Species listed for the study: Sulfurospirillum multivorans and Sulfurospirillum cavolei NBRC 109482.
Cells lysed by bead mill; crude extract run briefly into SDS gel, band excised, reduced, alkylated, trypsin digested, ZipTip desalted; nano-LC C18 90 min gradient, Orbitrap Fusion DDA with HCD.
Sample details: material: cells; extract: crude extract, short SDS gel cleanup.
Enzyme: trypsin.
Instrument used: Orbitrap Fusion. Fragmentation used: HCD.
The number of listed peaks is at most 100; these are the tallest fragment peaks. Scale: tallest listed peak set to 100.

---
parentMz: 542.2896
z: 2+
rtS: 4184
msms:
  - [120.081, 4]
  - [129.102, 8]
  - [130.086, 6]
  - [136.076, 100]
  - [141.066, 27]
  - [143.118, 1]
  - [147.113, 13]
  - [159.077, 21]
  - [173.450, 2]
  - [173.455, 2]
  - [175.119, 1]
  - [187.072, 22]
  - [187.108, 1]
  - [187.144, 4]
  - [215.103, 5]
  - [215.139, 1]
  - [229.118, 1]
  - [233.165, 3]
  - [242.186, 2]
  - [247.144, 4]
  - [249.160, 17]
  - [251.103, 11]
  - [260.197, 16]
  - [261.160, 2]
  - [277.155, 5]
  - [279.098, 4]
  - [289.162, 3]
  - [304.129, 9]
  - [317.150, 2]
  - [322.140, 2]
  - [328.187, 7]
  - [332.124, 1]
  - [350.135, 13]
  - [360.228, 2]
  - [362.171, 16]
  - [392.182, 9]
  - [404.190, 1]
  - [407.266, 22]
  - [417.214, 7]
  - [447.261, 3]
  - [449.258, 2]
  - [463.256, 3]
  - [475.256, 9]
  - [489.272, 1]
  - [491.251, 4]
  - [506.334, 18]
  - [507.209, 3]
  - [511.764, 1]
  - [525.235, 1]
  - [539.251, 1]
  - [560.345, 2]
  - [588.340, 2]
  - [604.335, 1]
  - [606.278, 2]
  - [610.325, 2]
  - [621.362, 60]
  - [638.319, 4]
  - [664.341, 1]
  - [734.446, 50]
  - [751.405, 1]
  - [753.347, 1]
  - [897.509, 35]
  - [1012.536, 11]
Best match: ADYLDVFLK
Confidence: 0.99
Modifications: none | Molecular formula: C52H78N10O15 | Error: -0.2 ppm | Share of listed intensity explained: 85% | Backbone bonds with an ion: 8 of 8 | Protein: Superoxide dismutase (sodB, A0AA86AJV3) | Order not fixed by the main ion series: none
Labelled peaks: 147.113 y(1), 260.197 y(2), 407.266 y(3), 506.334 y(4), 621.362 y(5), 734.446 y(6), 897.509 y(7), 449.258 y(7)++, 1012.536 y(8), 187.072 b(2), 350.135 b(3), 129.102 y(1)-H2O, 130.086 y(1)-NH3, 242.186 y(2)-H2O, 604.335 y(5)-NH3, 332.124 b(3)-H2O, 159.077 a(2), 322.140 a(3), 187.108 internal DV-CO, 215.103 internal DV, 229.118 internal LD, 233.165 internal FL-CO, 247.144 internal VF, 249.160 internal YL-CO, 251.103 internal DY-CO, 261.160 internal FL, 277.155 internal YL, 279.098 internal DY, 328.187 internal LDV, 360.228 internal VFL, 362.171 internal DVF, 392.182 internal DYL, 475.256 internal LDVF, 491.251 internal YLDV, 507.209 internal DYLD, 120.081 imm(F), 136.076 imm(Y)